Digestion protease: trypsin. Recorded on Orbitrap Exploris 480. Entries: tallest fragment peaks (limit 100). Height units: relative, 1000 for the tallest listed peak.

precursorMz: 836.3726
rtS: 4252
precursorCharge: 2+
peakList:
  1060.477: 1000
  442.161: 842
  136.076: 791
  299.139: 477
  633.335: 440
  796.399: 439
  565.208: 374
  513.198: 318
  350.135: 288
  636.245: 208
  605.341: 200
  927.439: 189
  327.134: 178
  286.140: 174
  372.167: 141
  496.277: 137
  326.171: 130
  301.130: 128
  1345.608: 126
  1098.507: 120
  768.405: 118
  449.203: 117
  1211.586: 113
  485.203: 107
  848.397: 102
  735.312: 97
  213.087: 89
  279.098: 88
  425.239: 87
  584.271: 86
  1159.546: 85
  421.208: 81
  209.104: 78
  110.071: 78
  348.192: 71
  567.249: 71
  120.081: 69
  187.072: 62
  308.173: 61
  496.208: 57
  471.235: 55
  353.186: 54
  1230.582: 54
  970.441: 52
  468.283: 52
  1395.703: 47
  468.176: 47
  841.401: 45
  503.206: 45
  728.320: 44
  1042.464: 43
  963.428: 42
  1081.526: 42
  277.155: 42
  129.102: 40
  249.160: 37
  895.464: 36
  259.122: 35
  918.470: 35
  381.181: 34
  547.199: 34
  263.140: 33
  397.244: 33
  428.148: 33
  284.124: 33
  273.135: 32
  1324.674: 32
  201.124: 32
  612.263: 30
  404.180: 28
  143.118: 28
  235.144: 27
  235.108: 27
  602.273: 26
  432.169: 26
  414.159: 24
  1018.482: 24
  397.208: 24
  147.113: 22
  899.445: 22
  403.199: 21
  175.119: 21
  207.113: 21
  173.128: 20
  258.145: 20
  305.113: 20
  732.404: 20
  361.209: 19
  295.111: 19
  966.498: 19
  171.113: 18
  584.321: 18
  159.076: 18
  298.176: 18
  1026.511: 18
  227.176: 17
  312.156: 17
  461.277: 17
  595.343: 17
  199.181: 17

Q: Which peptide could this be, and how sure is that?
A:
1) YYDAVPDIVAHYMD | almost certain, 99%

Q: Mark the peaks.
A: 110.071 (imm. H); 136.076 (imm. Y); 143.118 (internal-AV-CO); 159.076 (internal-DA-CO); 171.113 (internal-AV); 187.072 (internal-DA); 209.104 (internal-AH); 213.087 (internal-PD); 273.135 (internal-HY-CO); 279.098 (internal-YD); 286.140 (internal-DAV); 295.111 (internal-YM); 299.139 (a2); 301.130 (internal-HY); 308.173 (internal-VAH); 312.156 (internal-VPD); 326.171 (internal-PDI); 327.134 (b2); 350.135 (internal-YDA); 372.167 (internal-AHY); 425.239 (internal-VPDI); 428.148 (y3); 432.169 (internal-HYM); 442.161 (b3); 449.203 (internal-YDAV); 471.235 (internal-VAHY); 485.203 (a4); 496.277 (internal-PDIVA); 503.206 (internal-AHYM); 513.198 (b4); 547.199 (y4-H2O); 565.208 (y4); 584.271 (a5); 612.263 (b5); 633.335 (internal-PDIVAH); 636.245 (y5); 735.312 (y6); 848.397 (y7); 963.428 (y8); 1018.482 (b9-H2O); 1042.464 (y9-H2O); 1060.477 (y9); 1159.546 (y10); 1230.582 (y11); 1345.608 (y12)

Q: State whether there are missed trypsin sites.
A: No missed sites.

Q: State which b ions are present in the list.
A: b2, b3, b4 and b5.